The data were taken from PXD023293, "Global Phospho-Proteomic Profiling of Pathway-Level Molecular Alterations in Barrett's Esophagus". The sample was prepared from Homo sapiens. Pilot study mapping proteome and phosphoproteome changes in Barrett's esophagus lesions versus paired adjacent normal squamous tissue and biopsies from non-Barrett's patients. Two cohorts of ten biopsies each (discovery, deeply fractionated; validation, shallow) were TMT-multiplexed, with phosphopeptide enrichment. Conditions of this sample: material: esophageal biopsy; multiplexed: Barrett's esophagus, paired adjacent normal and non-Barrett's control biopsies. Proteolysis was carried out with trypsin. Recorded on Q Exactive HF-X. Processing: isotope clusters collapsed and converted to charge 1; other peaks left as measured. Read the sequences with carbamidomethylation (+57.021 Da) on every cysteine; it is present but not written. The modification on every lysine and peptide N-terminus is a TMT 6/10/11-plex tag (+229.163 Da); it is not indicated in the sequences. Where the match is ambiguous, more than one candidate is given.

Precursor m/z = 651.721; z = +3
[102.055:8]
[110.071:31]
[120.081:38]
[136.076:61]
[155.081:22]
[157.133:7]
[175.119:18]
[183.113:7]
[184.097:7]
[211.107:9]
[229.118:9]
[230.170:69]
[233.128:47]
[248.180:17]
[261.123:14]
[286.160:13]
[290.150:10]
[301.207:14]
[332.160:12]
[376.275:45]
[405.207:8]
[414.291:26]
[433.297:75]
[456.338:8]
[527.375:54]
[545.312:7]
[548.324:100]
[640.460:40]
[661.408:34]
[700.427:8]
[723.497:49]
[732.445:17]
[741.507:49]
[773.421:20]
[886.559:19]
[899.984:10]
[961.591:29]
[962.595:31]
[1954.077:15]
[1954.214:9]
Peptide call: ALLITYGPYAIN(deam)GK [confident]
Molecular formula: C87[13C]8H151N17[15N]2O24
Monoisotopic mass: 1952.1388 Da
Explained intensity: 76%
Backbone bonds with an ion: 11 of 13
Protein match: Methyltransferase-like 26 (METTL26, Q96S19)
Taxon: Homo sapiens
Observed mass: 1952.141 Da
Residues the ladder does not order: Y6-G7, P8-Y9
Peak assignments: 136.076 Y immonium | 155.081 int. GP | 229.118 int. IN(deam) | 230.170 cleaved tag | 233.128 int. PY-CO | 261.123 int. PY | 301.207 b1+ | 332.160 int. PYA | 376.275 y1+ | 414.291 b2+ | 433.297 y2+ | 527.375 b3+ | 548.324 y3+ | 640.460 b4+ | 661.408 y4+ | 723.497 b5-H2O+ | 732.445 y5+ | 741.507 b5+ | 886.559 b6-H2O+ | 961.591 b7+ | 962.595 b7+ isotope